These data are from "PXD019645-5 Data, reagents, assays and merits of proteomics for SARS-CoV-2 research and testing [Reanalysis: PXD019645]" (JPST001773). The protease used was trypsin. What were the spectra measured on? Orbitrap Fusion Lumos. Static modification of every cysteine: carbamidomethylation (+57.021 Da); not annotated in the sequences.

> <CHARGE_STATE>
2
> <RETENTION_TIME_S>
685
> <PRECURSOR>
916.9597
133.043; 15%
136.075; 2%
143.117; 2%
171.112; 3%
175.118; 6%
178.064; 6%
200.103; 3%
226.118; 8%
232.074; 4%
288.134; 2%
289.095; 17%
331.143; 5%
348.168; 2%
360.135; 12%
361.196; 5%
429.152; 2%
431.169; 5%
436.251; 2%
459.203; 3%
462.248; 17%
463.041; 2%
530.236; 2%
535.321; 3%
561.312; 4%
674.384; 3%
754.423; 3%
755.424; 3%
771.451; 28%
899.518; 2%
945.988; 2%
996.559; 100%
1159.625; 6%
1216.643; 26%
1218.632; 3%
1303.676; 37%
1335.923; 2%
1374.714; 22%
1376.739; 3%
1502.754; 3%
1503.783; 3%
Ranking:
  VACQASGYPQPLVTWR: very high
Modifications: only the fixed ones
Formula: C82H125N23O23S
Calculated mass: 1831.9039 Da
Bond coverage: 13 of 15
Neutral mass: 1831.905 Da
Residues whose order the peaks leave open: V1-A2, P11-L12
Marked peaks: 133.043 is imm(C(cam)); 136.075 is imm(Y); 143.117 is a2; 171.112 is b2; 175.118 is y1; 200.103 is int(QA); 226.118 is int(PQ); 232.074 is int(AC); 288.134 is int(TW); 289.095 is int(CQ); 331.143 is b3; 360.135 is int(ACQ); 361.196 is y2; 431.169 is int(ACQA); 436.251 is int(PQPL); 459.203 is b4; 462.248 is y3; 530.236 is b5; 535.321 is int(PQPLV); 561.312 is y4; 754.423 is y6-NH3; 771.451 is y6; 899.518 is y7; 996.559 is y8; 1159.625 is y9; 1216.643 is y10; 1303.676 is y11; 1374.714 is y12; 1502.754 is y13